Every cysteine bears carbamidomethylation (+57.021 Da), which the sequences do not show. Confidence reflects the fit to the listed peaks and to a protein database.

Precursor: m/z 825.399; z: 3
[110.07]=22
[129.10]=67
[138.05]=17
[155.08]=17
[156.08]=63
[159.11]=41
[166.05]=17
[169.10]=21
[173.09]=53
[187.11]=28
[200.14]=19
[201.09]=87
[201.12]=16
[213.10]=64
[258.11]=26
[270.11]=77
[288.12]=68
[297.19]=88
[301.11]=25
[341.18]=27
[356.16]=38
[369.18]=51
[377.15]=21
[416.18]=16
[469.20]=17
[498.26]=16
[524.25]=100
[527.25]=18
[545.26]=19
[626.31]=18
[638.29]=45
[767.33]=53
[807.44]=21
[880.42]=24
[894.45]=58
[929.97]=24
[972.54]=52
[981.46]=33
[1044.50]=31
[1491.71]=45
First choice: AESVNDAPAKPINGETIENPAE[Methyl]GH [probable, 90%]
Elemental formula: C104H164N30O40
Intensity explained: 76%
Bond coverage: 14 of 23
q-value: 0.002
Neutral mass: 2473.175 Da
What each peak is: y_5 (524.25), internal PAK (297.19), b_2 (201.09), b_3-H2O (270.11), b_3 (288.12), y_2 (213.10), y_1 (156.08), y_17++ (894.45), a_2 (173.09), y_7 (767.33), b_4-H2O (369.18), y_6 (638.29), y_14 (1491.71), internal SV-CO (159.11), y_3 (356.16), y_9 (981.46), y_20++ (1044.50), internal SV (187.11), internal NDA (301.11), y_8 (880.42), y_18++ (929.97), imm. H (110.07), internal AP (169.10), internal AK (200.14), internal SVND (416.18)

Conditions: The material is from Legionella pneumophila. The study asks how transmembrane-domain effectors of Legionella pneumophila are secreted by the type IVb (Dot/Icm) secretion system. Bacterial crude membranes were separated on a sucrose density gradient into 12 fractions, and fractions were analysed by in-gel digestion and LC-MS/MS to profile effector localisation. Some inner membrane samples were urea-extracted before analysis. Protein cleavage by trypsin. Fragmentation by HCD; spectra measured on Q Exactive.